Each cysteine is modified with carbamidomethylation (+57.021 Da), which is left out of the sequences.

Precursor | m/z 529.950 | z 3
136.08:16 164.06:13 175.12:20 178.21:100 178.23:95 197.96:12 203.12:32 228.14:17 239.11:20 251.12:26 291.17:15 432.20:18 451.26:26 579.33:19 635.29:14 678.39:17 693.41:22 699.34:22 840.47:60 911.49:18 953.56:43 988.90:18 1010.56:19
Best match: FMEQVIFK[GG]YLR, firm, 99%
Modifications: a diglycine remnant of ubiquitin on K8 | Calculated monoisotopic mass: 1586.8279 Da | Share of listed intensity explained: 34% | From protein: Actin-related protein 3 (ACTR3, P61158) | Residues: 92-102 | Taxon: Homo sapiens | Order not shown by the fragments: F1-V5, Y9-L10
Matched peaks:
y1	175.12
y3	451.26
y4	693.41
y5	840.47
y6	953.56
b5	635.29
a2	251.12
imm(Y)	136.08

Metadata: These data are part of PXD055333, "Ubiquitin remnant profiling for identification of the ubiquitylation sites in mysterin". Source species: Homo sapiens. Conditions of this sample: strain: HEK293T; material: cells; genotype: mysterin RING finger mutant (H4014N) overexpression; extract: K-ε-GG ubiquitin remnant peptide enrichment. Enzyme used for proteolysis: trypsin. Which instrument and fragmentation? Orbitrap Fusion Lumos and HCD.